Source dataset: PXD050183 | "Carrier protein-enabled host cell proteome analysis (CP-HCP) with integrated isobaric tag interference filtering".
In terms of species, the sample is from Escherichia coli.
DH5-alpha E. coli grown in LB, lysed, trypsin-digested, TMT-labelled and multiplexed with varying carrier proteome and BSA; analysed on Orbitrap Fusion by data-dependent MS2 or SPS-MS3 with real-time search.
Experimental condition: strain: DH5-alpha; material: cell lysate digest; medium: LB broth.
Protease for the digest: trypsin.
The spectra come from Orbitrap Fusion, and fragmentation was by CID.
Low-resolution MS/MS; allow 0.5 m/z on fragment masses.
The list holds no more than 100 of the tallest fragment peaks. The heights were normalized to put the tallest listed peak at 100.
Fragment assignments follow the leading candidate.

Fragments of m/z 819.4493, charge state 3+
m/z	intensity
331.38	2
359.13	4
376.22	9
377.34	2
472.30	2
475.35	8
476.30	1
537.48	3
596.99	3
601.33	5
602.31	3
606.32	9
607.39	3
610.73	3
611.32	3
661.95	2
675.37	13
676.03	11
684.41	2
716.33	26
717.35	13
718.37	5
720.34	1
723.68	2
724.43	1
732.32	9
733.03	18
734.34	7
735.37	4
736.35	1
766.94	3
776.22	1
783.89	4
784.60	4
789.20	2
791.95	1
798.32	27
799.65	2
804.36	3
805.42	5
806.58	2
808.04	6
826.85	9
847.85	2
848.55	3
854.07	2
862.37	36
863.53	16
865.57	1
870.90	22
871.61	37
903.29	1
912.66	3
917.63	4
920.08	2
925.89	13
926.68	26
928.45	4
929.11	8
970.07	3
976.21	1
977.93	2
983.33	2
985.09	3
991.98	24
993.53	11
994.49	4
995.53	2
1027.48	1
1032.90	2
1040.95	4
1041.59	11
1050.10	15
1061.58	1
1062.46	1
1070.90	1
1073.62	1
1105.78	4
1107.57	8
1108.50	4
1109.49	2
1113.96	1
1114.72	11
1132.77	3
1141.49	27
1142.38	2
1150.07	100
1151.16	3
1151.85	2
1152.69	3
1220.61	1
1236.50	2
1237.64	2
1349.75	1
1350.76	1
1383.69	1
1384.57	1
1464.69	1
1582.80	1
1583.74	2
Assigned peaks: 376.22 (y1 +K(tmt)), 475.35 (y2 +V), 606.32 (y3 +M), 734.34 (y4 +Q), 805.42 (y5 +A), 862.37 (y6 +G), 993.53 (y7 +M), 1107.57 (y8 +N), 1383.69 (y10 +FE), 870.90 (y11²⁺ +K(tmt)), 928.45 (y12²⁺ +D), 359.13 (b1 +(tmt)-E), 472.30 (b2 +L), 601.33 (b3 +E), 716.33 (b4 +D), 537.48 (b5²⁺ +K(tmt)), 675.37 (b7²⁺ +FE), 732.32 (b8²⁺ +N), 798.32 (b9²⁺ +M), 826.85 (b10²⁺ +G), 925.89 (b12²⁺ +AQ), 991.98 (b13²⁺ +M), 377.34 (y1+i), 476.30 (y2+i), 607.39 (y3+i), 735.37 (y4+i), 806.58 (y5+i), 863.53 (y6+i), 994.49 (y7+i), 1108.50 (y8+i), 1384.57 (y10+i)
Best hit: (tmt)-ELEDK(tmt)FENMGAQMVK(tmt), 99%
Calculated monoisotopic mass: 2455.3060 Da | Matched intensity: 42% | Bond coverage: 13 of 14 | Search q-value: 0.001 | Protein match: Chaperonin GroEL (groEL, P0A6F7) | Protein positions: 61-75 | Observed mass: 2455.326 Da | Order taken from the database: F6-E7